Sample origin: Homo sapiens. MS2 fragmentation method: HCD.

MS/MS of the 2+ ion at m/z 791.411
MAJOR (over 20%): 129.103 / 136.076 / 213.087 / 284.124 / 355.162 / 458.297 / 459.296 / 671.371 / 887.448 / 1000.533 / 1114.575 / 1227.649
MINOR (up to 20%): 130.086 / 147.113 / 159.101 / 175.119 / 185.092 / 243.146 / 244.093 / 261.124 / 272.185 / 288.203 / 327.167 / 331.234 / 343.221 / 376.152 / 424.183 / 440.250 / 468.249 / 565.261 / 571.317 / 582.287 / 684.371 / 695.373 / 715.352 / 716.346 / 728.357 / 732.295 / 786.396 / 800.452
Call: PDAAINLTDPDGALAK
Reliability: 99%
Modified residues: none
Chemical formula: C68H112N18O25
Monoisotopic mass: 1580.8046 Da
Cleavages seen: 11 of 15
Species: Homo sapiens
Explained peaks:
147.113: y(1)
331.234: y(3)
459.296: y(5)
671.371: y(7)
786.396: y(8)
887.448: y(9)
1000.533: y(10)
1114.575: y(11)
1227.649: y(12)
213.087: b(2)
284.124: b(3)
355.162: b(4)
468.249: b(5)
582.287: b(6)
695.373: b(7)
129.103: y(1)-H2O
130.086: y(1)-NH3
565.261: b(6)-NH3
185.092: a(2)
327.167: a(4)
440.250: a(5)
244.093: DGA internal